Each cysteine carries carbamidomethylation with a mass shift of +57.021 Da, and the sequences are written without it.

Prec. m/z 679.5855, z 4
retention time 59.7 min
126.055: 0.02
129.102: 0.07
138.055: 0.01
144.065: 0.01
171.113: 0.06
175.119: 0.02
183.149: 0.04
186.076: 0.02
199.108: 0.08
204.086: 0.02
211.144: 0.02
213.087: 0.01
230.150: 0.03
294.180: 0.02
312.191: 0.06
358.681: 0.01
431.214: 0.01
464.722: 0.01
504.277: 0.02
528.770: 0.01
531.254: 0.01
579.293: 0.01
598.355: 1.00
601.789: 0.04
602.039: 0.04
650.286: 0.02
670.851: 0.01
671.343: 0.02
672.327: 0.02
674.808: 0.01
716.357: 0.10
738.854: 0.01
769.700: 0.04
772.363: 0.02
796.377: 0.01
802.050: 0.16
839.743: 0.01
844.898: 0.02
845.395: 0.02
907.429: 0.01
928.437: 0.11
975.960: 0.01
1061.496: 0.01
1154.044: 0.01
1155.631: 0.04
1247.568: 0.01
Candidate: TPLPPTSAHGNVAEGETKPDPDVTER
Assignment confidence: near certain
Modified residues: none; Precursor error: -0.7 ppm; Intensity explained: 37%; Bond coverage: 13 of 25; Source protein: Hemopexin (HPX, P02790)
Ion assignments:
175.119 → y1 +R
504.277 → y4 +VTE
716.357 → y6 +PD
358.681 → y6 2+
928.437 → y8 +PD
464.722 → y8 2+
528.770 → y9 2+ +K
579.293 → y10 2+ +T
672.327 → y12 2+ +GE
772.363 → y14 2+ +AE
907.429 → y17 2+ +GNV
975.960 → y18 2+ +H
1154.044 → y22 2+
769.700 → y22 3+
802.050 → y23 3+ +P
601.789 → y23 4+
839.743 → y24 3+ +L
199.108 → b2 +TP
312.191 → b3 +L
294.180 → b3-H2O
171.113 → a2
602.039 → y23 4+ iso1

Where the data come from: In terms of species, the sample is from Homo sapiens. Fragmentation by HCD.